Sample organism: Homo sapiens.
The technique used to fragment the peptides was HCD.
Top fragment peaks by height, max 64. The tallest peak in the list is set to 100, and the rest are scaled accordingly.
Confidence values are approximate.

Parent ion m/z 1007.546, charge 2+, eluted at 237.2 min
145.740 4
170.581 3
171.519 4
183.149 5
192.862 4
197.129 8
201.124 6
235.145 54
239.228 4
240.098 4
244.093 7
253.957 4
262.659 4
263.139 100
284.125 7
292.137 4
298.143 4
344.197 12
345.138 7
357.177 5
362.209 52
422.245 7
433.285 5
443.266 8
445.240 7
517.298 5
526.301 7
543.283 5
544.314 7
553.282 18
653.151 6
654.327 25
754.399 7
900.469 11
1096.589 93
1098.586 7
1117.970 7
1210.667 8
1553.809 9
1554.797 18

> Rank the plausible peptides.
VYVVTDQIPVFVTMFQK
How sure: 0.99
Alternative assignments: none

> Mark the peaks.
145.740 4 unassigned
170.581 3 unassigned
171.519 4 unassigned
183.149 5 unassigned
192.862 4 unassigned
197.129 8 internal-PV
201.124 6 internal-VT
235.145 54 a2
239.228 4 unassigned
240.098 4 unassigned
244.093 7 internal-DQ
253.957 4 unassigned
262.659 4 unassigned
263.139 100 b2
284.125 7 unassigned
292.137 4 unassigned
298.143 4 unassigned
344.197 12 b3-H2O
345.138 7 unassigned
357.177 5 internal-DQI
362.209 52 b3
422.245 7 y3
433.285 5 unassigned
443.266 8 b4-H2O
445.240 7 unassigned
517.298 5 unassigned
526.301 7 unassigned
543.283 5 unassigned
544.314 7 b5-H2O
553.282 18 y4
653.151 6 unassigned
654.327 25 y5
754.399 7 unassigned
900.469 11 y7
1096.589 93 y9
1098.586 7 unassigned
1117.970 7 unassigned
1210.667 8 unassigned
1553.809 9 y13
1554.797 18 unassigned

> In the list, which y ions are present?
y3, y4, y5, y7, y9 and y13.